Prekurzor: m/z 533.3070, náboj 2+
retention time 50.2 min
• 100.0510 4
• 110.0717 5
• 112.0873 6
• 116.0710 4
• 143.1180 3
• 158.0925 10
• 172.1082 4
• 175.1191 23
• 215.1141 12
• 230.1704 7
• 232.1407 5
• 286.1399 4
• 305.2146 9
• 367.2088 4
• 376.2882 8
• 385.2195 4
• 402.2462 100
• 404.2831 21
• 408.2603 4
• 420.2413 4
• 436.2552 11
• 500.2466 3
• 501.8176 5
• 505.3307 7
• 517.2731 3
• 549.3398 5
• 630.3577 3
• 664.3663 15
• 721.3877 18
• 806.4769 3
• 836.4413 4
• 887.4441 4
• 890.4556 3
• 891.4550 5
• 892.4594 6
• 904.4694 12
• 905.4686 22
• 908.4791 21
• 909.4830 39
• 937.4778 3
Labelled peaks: 175.1191 = y(1) +R, 232.1407 = y(2) +G, 402.2462 = y(4) +GI, 517.2731 = y(5) +D, 630.3577 = y(6) +I, 436.2552 = b(1) +[TMTpro]-M, 549.3398 = b(2) +I, 664.3663 = b(3) +D, 721.3877 = b(4) +G, 158.0925 = y(1)-NH3, 215.1141 = y(2)-NH3, 385.2195 = y(4)-NH3, 500.2466 = y(5)-NH3, 408.2603 = a(1), 286.1399 = internal-IDG, 112.0873 = immonium R-NH3, 305.2146 = whole tag
Call: [TMTpro]-MIDGIGR
Assignment confidence: high
Lower-ranked matches: [TMTpro]-MLDGLGR (very low)
PTMs: a TMTpro tag on the N-terminus | Formula: C39[13C]7H81N11[15N]2O13S | Matched intensity: 54% | Bond coverage: 6 of 6 | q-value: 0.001 | Precursor neutral mass: 1064.599 Da

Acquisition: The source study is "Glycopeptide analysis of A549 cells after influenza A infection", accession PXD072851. Proteolysis: trypsin. Tandem mass spectra were obtained by HCD.